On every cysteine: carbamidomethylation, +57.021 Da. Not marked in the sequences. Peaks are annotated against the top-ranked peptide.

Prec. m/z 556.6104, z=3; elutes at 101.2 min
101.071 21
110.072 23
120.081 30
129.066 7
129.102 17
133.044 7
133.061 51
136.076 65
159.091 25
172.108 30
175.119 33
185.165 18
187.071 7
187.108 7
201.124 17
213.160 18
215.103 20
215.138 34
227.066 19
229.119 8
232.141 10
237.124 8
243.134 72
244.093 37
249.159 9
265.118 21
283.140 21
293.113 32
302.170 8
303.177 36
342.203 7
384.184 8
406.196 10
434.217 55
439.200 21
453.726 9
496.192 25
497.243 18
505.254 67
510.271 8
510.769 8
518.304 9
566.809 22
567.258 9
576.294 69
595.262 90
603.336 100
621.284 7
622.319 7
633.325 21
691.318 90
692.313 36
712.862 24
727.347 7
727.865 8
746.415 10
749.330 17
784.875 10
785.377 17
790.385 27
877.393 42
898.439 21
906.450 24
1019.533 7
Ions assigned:
518.304 y4
633.325 y5 +D
746.415 y6 +L
906.450 y7 +C
453.726 y7++
1019.533 y8 +L
510.271 y8++
566.809 y9++ +L
712.862 y11++ +YE
244.093 b2 +DQ
129.102 y1-H2O
622.319 y10-H2O++
227.066 b2-NH3
101.071 immonium Q
133.044 immonium C(cam)
136.076 immonium Y
510.769 y8++ 13C
Proposed peptide: DQYELLCLDNTRK
Confidence in the match: very likely, 90%
Elemental formula: C70H114N20O25S
Calculated mass: 1666.7985 Da
Precursor error: +6.5 ppm
Intensity explained: 19%
Backbone bonds with an ion: 7 of 12
Measured neutral mass: 1666.809 Da
Order not fixed by the main ion series: D1-Q2, Y3-E4, N10-K13

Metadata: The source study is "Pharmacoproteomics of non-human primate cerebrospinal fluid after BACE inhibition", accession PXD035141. The sample was taken from Macaca mulatta. Experimental condition: material: cerebrospinal fluid. Proteins were digested with trypsin. Data were collected with HCD fragmentation on Q Exactive.